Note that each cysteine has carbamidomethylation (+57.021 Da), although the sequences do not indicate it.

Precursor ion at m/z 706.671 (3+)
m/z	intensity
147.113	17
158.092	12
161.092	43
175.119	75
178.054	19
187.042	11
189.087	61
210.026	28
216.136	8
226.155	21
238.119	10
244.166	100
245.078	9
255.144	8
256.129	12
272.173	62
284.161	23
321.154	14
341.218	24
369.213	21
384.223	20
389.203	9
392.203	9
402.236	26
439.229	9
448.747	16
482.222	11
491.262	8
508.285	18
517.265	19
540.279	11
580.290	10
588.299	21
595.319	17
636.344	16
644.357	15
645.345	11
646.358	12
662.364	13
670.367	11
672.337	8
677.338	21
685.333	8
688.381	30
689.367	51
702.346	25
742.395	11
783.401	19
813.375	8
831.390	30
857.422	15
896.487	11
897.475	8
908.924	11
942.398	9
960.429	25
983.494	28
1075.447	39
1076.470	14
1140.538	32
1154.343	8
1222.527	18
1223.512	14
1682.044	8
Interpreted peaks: 147.113 [y1 +K] | 244.166 [y2 +P] | 402.236 [y4 +GT] | 517.265 [y5 +D] | 588.299 [y6 +A] | 702.346 [y7 +N] | 831.390 [y8 +E] | 960.429 [y9 +E] | 1075.447 [y10 +D] | 1222.527 [y11 +F] | 908.924 [y16++] | 189.087 [b2 +ST] | 389.203 [b4 +IS] | 783.401 [b7 +KHE] | 392.203 [b7++] | 896.487 [b8 +L] | 448.747 [b8++] | 226.155 [y2-H2O] | 384.223 [y4-H2O] | 813.375 [y8-H2O] | 284.161 [b3-H2O] | 636.344 [b6-H2O] | 161.092 [a2] | 216.136 [SK internal] | 238.119 [GTP-H2O internal] | 245.078 [DE internal] | 256.129 [GTP internal] | 508.285 [KHEL internal]
Ranking:
#1 STISKHELFDEENADGTPK - very high
PTMs: none | Elemental formula: C90H140N24O35 | Monoisotopic mass: 2116.9913 Da | Backbone bonds with an ion: 14 of 18 | From protein: Pentacotripeptide-repeat region of PRORP domain-containing protein (LtaPh_2017200, A0A640KET7) | Protein positions: 689-707 | Organism: Leishmania tarentolae | Observed mass: 2116.991 Da | Order taken from the database: S1-T2, K5-E7, G16-T17

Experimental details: Organisms in this study: Leishmania tarentolae and Trypanosoma cruzi cruzi. The digest was prepared with trypsin. Fragment spectra were generated by HCD and measured on Q Exactive.